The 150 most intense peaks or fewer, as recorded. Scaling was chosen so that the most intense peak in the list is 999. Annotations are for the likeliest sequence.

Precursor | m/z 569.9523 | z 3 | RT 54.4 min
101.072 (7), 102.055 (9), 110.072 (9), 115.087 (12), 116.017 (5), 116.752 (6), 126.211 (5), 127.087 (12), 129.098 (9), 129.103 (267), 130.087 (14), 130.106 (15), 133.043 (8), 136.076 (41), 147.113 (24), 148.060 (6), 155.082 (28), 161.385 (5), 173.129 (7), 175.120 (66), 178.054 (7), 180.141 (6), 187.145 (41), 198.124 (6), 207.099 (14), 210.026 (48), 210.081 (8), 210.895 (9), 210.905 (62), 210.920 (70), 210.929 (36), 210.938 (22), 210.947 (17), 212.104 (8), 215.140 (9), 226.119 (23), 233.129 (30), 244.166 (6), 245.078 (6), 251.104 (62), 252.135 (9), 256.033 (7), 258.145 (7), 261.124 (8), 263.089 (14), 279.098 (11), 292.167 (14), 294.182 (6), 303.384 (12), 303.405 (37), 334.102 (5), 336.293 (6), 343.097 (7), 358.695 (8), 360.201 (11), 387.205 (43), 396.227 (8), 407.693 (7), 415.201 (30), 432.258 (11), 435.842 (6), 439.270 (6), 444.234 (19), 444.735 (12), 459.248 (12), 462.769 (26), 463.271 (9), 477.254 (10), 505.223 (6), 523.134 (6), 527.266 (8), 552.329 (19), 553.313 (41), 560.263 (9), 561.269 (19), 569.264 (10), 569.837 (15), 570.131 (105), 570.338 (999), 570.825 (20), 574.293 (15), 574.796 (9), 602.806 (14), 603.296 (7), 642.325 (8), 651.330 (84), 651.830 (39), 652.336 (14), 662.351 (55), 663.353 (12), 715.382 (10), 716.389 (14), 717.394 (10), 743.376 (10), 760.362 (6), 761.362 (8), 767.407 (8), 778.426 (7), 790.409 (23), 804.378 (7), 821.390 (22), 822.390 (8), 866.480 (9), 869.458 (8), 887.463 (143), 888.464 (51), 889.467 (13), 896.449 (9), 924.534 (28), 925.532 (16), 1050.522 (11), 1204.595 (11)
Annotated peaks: y1 +R (175.120), y3 +KE (432.258), y5 +TE (662.351), y6 +Q (790.409), y7 +P (887.463), y7(2+) (444.234), y8 +Y (1050.522), y9(2+) +P (574.293), y10 +G (1204.595), y10(2+) (602.806), y11(2+) +P (651.330), y12(2+) +K (715.382), y12(3+) (477.254), b2 +DY (279.098), b5 +KPG (561.269), b7 +PY (821.390), y7-H2O (869.458), y11-H2O(2+) (642.325), a2 (251.104), int PGP (252.135), int PGPY (415.201), Imm-Q (101.072), Imm-E (102.055), Imm-Y (136.076), y7(2+) iso1 (444.735), y9(2+) iso1 (574.796), y11(2+) iso1 (651.830), y11(2+) iso2 (652.336), y5 iso1 (663.353), b7 iso1 (822.390), y7 iso1 (888.464), y7 iso2 (889.467)
Top hit: DYKPGPYPQTEKER [confident]
PTMs: none; Molecular formula: C76H114N20O25; Monoisotopic mass: 1706.8264 Da; Precursor error: +5.1 ppm; Bonds covered: 10 of 13; Precursor neutral mass: 1706.835 Da

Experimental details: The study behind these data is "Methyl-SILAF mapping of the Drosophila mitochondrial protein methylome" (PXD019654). The sample analysed here came from Drosophila melanogaster. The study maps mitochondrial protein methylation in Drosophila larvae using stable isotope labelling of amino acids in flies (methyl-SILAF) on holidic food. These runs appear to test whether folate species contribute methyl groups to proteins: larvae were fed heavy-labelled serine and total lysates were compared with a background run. The protein sample was treated with trypsin for digestion. Frag. method: HCD.